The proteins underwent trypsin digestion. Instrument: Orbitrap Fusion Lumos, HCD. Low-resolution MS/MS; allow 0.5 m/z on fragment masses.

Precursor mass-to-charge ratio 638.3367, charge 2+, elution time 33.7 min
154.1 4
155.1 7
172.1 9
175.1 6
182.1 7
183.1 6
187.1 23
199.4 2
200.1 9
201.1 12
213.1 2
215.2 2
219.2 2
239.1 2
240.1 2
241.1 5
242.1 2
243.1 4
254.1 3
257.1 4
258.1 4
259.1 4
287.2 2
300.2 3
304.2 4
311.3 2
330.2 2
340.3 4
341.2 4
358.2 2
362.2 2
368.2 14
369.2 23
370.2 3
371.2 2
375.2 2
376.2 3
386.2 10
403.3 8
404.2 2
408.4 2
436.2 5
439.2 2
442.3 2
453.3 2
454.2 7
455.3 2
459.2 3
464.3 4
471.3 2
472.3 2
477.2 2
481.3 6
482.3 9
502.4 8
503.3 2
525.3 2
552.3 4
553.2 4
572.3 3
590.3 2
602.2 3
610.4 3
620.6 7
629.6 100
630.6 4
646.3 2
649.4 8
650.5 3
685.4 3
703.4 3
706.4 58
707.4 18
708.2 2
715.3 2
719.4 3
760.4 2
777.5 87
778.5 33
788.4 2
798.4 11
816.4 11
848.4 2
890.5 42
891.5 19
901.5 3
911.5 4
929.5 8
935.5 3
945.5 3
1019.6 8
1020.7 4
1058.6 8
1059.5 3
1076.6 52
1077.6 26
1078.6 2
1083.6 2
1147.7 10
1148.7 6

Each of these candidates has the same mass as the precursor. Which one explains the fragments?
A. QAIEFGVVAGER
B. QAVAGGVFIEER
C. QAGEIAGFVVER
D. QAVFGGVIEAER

Option C, QAGEIAGFVVER. b and y ions matched in the spectrum: 9 for A, 7 for B, 14 for C and 9 for D.

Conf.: 99%
Fragment matches: 172.1 (a2); 175.1 (y1); 182.1 (b2-H2O); 200.1 (b2); 257.1 (b3); 304.2 (y2); 358.2 (a4); 368.2 (b4-H2O); 369.2 (b4-NH3); 370.2 (b4-NH3 M+1); 386.2 (b4); 403.3 (y3); 404.2 (y3 M+1); 471.3 (a5); 481.3 (b5-H2O); 482.3 (b5-NH3); 502.4 (y4); 503.3 (y4 M+1); 552.3 (b6-H2O); 553.2 (b6-NH3); 610.4 (b7-NH3); 629.6 (p-H2O++); 649.4 (y5); 650.5 (y5 M+1); 706.4 (y6); 707.4 (y6 M+1); 777.5 (y7); 778.5 (y7 M+1); 890.5 (y8); 891.5 (y8 M+1); 1019.6 (y9); 1020.7 (y9 M+1); 1058.6 (y10-H2O); 1076.6 (y10); 1077.6 (y10 M+1); 1083.6 (b11-H2O); 1147.7 (y11); 1148.7 (y11 M+1)